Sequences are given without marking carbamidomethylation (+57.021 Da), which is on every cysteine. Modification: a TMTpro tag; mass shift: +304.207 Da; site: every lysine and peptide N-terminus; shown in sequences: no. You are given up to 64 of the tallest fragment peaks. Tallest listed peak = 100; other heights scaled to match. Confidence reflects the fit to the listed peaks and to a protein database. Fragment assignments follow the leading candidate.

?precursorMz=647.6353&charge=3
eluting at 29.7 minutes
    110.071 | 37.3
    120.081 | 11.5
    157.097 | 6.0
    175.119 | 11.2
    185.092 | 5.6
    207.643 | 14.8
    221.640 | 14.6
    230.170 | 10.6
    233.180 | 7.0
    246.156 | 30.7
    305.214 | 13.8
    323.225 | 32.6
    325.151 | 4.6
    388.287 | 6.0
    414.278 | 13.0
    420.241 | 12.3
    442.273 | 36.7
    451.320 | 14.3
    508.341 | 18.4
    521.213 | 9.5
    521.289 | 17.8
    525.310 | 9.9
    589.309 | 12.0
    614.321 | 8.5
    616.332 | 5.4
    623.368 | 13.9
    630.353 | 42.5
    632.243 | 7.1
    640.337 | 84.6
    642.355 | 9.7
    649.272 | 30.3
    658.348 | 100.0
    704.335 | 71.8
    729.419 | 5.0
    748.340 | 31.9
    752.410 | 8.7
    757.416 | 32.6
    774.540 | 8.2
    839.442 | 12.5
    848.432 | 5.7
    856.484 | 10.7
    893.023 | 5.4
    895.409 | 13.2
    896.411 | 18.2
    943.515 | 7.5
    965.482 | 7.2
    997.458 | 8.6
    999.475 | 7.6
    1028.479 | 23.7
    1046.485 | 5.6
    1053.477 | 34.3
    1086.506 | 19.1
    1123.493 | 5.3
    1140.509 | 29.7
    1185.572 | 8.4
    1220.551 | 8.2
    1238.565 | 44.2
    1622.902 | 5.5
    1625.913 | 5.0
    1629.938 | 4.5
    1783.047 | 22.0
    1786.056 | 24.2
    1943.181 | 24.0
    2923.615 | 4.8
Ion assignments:
y1 +R	175.119
y2 +A	246.156
y4 +CD	521.213
y5 +Q	649.272
y6 +V	748.340
y7 +F	895.409
y9 +GT	1053.477
y10 +S	1140.509
b1 +H	442.273
b1²⁺	221.640
b2 +M(ox)	589.309
b3 +D	704.335
b7	1046.485
y5-NH3	632.243
y10-NH3	1123.493
b2-CH4SO	525.310
b3-CH4SO	640.337
b7-H2O	1028.479
a1	414.278
imm. H	110.071
imm. F	120.081
whole tag	305.214
Top candidate: HM(ox)DPSGTFVQCDAR
Estimated probability: 0.99
Close rivals: none
Modifications: oxidation on M2
Elemental formula: C74[13C]7H126N22[15N]2O27S2
Error: -0.0 ppm
Intensity explained: 46%
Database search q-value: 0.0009
Protein match: Proteasome subunit alpha type-5 (Psma5, P34064)
Taxon: Rattus norvegicus
Measured neutral mass: 1939.884 Da

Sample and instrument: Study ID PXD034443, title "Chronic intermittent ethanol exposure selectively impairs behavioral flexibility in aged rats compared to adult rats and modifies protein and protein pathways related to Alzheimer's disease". The sample originates from Rattus norvegicus. Sample details: material: hippocampus; time: aged (70 weeks old at start); tmt mix: ethanol gavage and water gavage rats; fraction: 14. Proteins were cut into peptides with trypsin. The peptides were measured on Q Exactive HF.